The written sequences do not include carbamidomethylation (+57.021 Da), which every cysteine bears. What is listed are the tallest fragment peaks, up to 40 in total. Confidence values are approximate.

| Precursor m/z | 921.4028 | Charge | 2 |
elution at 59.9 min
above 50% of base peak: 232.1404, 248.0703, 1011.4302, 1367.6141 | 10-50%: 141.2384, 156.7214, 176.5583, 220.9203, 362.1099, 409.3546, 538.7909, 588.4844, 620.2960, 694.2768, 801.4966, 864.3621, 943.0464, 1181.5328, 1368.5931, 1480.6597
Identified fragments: y2 at 232.1404 | y6 at 620.2960 | y8 at 864.3621 | y9 at 1011.4302 | y10 at 1181.5328 | b2 at 248.0703 | b3 at 362.1099
Match: SCNLGEK(ac)FDETTADGR (very strong)
Monoisotopic mass: 1840.7898 Da
Error: +0.7 ppm
Intensity explained: 47%
Source protein: Fatty acid-binding protein 5 (Fabp5, Q05816)
Position in protein: 66-81
Taxon: Mus musculus
Measured neutral mass: 1840.791 Da

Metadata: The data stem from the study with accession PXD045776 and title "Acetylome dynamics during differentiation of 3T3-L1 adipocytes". Sample from Mus musculus. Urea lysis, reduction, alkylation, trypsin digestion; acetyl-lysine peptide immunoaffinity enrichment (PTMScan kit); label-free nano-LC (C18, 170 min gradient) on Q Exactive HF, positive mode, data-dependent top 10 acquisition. Conditions of this sample: strain: 3T3-L1; material: differentiating adipocyte cells; extract: acetyl-lysine peptide immunoaffinity enrichment. Protease: trypsin. MS instrument: Q Exactive HF.